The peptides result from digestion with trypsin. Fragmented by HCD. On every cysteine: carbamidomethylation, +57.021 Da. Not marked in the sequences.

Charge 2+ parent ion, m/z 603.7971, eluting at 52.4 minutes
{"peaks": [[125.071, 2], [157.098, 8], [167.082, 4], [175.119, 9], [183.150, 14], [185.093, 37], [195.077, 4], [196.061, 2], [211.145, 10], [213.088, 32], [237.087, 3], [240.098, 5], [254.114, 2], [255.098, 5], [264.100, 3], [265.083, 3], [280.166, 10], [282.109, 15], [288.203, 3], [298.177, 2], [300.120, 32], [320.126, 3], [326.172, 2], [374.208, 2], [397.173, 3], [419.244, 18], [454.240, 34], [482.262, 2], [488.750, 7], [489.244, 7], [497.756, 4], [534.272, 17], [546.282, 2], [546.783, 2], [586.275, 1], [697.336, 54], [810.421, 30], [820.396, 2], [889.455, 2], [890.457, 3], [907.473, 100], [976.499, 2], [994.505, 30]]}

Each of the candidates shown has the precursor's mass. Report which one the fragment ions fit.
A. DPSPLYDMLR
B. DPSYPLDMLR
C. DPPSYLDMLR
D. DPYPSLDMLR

A.

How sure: 0.99
Fragment assignments:
mz,ion
175.119,y(1)
183.150,int(PL-CO)
185.093,a(2)
195.077,b(2)-H2O
211.145,int(PL)
213.088,b(2)
280.166,int(SPL-H2O)
282.109,b(3)-H2O
288.203,y(2)
298.177,int(SPL)
300.120,b(3)
374.208,int(PLY)
397.173,b(4)
419.244,y(3)
454.240,y(7)++
488.750,y(8)-H2O++
489.244,y(8)-NH3++
497.756,y(8)++
534.272,y(4)
546.282,y(9)++
697.336,y(5)
810.421,y(6)
889.455,y(7)-H2O
907.473,y(7)
976.499,y(8)-H2O
994.505,y(8)